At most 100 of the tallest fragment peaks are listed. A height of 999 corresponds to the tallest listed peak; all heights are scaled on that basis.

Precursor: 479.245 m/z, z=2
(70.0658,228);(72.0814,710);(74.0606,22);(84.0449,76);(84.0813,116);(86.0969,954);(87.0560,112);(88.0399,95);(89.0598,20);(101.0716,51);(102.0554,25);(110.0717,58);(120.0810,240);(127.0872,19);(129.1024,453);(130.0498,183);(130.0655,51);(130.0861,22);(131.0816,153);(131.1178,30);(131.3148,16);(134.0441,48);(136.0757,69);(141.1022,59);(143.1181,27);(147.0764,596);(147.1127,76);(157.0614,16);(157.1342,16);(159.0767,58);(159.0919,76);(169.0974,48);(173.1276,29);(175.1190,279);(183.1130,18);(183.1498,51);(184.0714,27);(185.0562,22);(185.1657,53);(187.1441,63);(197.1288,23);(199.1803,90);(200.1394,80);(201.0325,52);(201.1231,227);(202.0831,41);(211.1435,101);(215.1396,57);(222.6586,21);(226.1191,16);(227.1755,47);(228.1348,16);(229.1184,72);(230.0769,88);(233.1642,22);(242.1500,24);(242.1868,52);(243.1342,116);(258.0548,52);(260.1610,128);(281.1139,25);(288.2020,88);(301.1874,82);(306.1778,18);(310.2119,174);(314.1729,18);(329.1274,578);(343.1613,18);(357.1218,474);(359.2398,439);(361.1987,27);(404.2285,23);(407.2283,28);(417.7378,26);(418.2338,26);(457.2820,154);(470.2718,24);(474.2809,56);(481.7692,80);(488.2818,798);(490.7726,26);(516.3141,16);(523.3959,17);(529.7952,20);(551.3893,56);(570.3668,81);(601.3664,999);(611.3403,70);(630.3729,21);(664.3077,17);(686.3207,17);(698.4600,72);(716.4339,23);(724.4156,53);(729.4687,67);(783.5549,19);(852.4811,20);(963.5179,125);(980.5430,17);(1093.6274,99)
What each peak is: 72.0814 V immonium | 84.0449 E-H2O immonium | 86.0969 L/I immonium | 102.0554 E immonium | 175.1190 y1 | 201.0325 b2 | 215.1396 int(LE-CO) | 243.1342 int(LE) | 258.0548 b3 | 288.2020 y2 | 301.1874 y5++ | 314.1729 int(LEA) | 329.1274 a4 | 357.1218 b4 | 359.2398 y3 | 470.2718 y4-H2O | 488.2818 y4 | 601.3664 y5
Top candidate: C(+39.99)GGVLEAIR, moderate, 75%
Precursor neutral mass: 956.475 Da

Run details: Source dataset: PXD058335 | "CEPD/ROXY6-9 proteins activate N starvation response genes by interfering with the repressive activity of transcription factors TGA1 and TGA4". The analysed material came from Arabidopsis thaliana. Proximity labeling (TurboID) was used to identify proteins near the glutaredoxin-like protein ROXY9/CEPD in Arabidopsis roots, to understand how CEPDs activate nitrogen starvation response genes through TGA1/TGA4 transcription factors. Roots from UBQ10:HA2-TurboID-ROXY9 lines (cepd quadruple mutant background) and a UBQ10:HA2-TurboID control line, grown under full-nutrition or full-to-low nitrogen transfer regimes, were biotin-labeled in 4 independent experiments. Recorded for this sample: strain: Col-0; material: root; treatment: biotin 150 µM, 1 h; extract: streptavidin pull-down of biotinylated proteins. Enzyme: trypsin. Instrument used: Q Exactive HF. Peaks come from MaxQuant's processed lists, in which most multiply charged fragments are given as 1+.